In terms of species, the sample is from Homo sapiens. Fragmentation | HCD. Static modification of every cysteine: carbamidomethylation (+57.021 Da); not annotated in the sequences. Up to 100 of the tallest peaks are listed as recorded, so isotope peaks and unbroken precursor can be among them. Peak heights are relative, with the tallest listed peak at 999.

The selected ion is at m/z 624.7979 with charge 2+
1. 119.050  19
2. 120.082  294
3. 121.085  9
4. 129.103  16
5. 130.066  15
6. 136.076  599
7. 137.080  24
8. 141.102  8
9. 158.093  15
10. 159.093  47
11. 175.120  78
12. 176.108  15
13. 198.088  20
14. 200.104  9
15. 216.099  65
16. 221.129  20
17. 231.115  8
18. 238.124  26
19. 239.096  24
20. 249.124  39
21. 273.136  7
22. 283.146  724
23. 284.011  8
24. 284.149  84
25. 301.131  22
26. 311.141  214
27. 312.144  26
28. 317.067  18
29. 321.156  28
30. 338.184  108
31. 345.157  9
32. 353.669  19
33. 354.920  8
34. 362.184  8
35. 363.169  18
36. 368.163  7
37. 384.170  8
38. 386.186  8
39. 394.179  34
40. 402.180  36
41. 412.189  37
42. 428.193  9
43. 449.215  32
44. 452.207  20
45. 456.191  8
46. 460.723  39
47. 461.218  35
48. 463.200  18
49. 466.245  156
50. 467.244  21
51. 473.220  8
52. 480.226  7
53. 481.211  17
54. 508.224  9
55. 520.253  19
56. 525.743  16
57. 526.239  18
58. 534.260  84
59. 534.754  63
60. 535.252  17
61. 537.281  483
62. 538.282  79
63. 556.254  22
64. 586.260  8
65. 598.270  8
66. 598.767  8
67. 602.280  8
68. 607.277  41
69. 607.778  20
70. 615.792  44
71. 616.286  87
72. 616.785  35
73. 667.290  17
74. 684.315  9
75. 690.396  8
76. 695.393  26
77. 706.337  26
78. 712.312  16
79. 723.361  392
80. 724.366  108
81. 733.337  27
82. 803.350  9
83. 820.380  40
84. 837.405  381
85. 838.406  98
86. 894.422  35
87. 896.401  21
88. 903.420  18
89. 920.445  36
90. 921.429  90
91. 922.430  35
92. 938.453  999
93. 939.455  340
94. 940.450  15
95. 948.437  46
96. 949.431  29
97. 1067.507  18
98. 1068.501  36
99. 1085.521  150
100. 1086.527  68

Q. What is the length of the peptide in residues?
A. 9 residues long.

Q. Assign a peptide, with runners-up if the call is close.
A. YFTNWAQYR - 99%

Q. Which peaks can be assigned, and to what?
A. 175.120 is y1, 338.184 is y2, 466.245 is y3, 537.281 is y4, 723.361 is y5, 362.184 is y5++, 837.405 is y6, 938.453 is y7, 1085.521 is y8, 311.141 is b2, 412.189 is b3, 712.312 is b5, 158.093 is y1-NH3, 321.156 is y2-NH3, 449.215 is y3-NH3, 520.253 is y4-NH3, 706.337 is y5-NH3, 353.669 is y5-NH3++, 820.380 is y6-NH3, 920.445 is y7-H2O, 921.429 is y7-NH3, 460.723 is y7-H2O++, 461.218 is y7-NH3++, 1067.507 is y8-H2O, 1068.501 is y8-NH3, 534.260 is y8-H2O++, 534.754 is y8-NH3++, 394.179 is b3-H2O, 508.224 is b4-H2O, 283.146 is a2, 684.315 is a5, 615.792 is precursor-H2O++, 616.286 is precursor-NH3++, 198.088 is internal TN-H2O, 200.104 is internal AQ, 216.099 is internal TN, 221.129 is internal FT-CO, 231.115 is internal FT-H2O, 249.124 is internal FT, 273.136 is internal NW-CO, 301.131 is internal NW, 345.157 is internal FTN-H2O, 363.169 is internal FTN, 384.170 is internal TNW-H2O, 386.186 is internal WAQ, 402.180 is internal TNW, 473.220 is internal TNWA, 120.082 is immonium F, 136.076 is immonium Y, 159.093 is immonium W, 121.085 is immonium F 13C, 137.080 is immonium Y 13C, 284.149 is a2 13C, 312.144 is b2 13C, 467.244 is y3 13C, 535.252 is y8-NH3++ 13C, 538.282 is y4 13C, 616.785 is precursor-NH3++ 13C, 724.366 is y5 13C, 838.406 is y6 13C, 922.430 is y7-NH3 13C, 939.455 is y7 13C, 940.450 is y7 13C2, 1086.527 is y8 13C